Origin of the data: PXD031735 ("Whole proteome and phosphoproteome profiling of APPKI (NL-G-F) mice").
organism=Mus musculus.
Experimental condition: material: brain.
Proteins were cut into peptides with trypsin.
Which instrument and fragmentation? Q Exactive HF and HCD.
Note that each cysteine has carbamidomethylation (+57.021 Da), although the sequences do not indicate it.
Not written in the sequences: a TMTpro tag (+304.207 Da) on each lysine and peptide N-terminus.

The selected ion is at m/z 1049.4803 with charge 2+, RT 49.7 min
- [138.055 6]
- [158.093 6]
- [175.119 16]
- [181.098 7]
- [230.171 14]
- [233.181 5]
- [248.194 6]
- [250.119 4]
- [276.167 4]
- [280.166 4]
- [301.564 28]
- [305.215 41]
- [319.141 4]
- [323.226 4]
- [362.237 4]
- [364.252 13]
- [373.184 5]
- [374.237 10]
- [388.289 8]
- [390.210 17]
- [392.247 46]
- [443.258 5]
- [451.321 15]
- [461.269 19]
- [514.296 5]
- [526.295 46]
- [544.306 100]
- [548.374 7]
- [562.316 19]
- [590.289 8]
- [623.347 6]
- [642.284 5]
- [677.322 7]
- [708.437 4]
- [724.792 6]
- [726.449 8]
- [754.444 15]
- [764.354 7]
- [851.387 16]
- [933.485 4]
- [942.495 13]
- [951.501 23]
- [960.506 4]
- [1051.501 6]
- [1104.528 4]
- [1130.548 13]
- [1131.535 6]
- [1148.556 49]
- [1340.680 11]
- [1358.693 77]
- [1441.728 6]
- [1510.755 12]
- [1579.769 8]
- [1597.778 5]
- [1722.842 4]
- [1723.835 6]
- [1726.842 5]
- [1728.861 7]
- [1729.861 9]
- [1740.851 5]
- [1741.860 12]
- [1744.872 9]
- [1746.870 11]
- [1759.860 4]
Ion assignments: y1-NH3 158.093 | y1 175.119 | y2 276.167 | tag ion 305.215 | a1 364.252 | y3-NH3 373.184 | y3 390.210 | b1 392.247 | b2-H3PO4 461.269 | y5 590.289 | b3-H3PO4 642.284 | y6 677.322 | y7 764.354 | y8 851.387 | y10 1051.501 | y11-H2O 1130.548 | y11-NH3 1131.535 | y11 1148.556 | y13-H2O 1340.680 | y13 1358.693 | y14-H3PO4 1441.728
Proposed peptide: SS[Phospho]T[Phospho]PLPTVSSSAENTR 0.85 or S[Phospho]ST[Phospho]PLPTVSSSAENTR 0.15
Too few site-determining ions to place the modification firmly.
Modifications: phosphorylation on S2 and phosphorylation on T3 | Molecular formula: C74[13C]7H139N21[15N]2O37P2 | Precursor error: +5.1 ppm | Matched intensity: 44% | Bonds covered: 11 of 15 | Taxon: Mus musculus | Neutral mass: 2096.946 Da | Order not fixed by the main ion series: S2-T3, P4-L5, T7-V8, A12-E13